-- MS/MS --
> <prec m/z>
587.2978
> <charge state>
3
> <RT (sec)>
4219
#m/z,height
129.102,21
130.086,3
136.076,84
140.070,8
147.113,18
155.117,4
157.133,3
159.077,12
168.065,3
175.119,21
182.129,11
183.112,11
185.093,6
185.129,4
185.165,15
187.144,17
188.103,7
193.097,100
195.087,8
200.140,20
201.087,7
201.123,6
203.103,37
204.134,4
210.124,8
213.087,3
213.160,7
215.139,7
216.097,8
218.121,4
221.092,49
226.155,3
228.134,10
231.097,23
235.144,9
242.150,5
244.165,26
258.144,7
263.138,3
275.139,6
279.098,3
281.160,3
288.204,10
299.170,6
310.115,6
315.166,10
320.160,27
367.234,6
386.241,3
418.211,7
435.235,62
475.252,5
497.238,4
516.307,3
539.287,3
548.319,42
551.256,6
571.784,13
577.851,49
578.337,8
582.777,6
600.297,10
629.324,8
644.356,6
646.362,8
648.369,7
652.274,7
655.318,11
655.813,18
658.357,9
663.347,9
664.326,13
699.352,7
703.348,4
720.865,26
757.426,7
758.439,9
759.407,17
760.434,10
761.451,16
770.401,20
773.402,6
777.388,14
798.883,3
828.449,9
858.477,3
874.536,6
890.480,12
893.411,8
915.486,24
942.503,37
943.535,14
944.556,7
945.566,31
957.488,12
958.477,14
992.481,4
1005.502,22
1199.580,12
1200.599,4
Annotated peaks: y1 +R (175.119), y3 +PY (435.235), y3++ (218.121), y4 +L (548.319), y5 +D (663.347), y6 +N (777.388), y7 +I (890.480), y8 +D (1005.502), y9++ +H (571.784), y10 +G (1199.580), y10++ (600.297), y11++ +Q (664.326), y12++ +L (720.865), y13++ +V (770.401), b2 +GY (221.092), b3 +V (320.160), y3-NH3 (418.211), y11-H2O++ (655.318), y11-NH3++ (655.813), b13-NH3++ (703.348), a2 (193.097), VL-CO internal (185.165), GH internal (195.087), IN-CO internal (200.140), VL internal (213.160), IN internal (228.134), YV-CO internal (235.144), LQ internal (242.150), YV internal (263.138), LQG internal (299.170), GHD internal (310.115), immonium Y (136.076)
Shortlist:
- GYVLQGHDINDLPYR - very high
Modifications: none; Elemental formula: C79H118N22O24; Error: +1.5 ppm; Intensity explained: 49%; Bonds covered: 12 of 14; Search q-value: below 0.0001; Measured neutral mass: 1758.872 Da

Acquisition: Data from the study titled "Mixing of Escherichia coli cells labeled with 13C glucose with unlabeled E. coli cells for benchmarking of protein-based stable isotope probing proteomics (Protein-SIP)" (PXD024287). In terms of species, the sample is from Escherichia coli. The sample: strain: K-12; material: cell pellet; medium: M9 minimal medium with glucose. Enzymatic digestion was performed using trypsin. The peptide ions were fragmented by HCD; the mass spectrometer was Q Exactive Plus.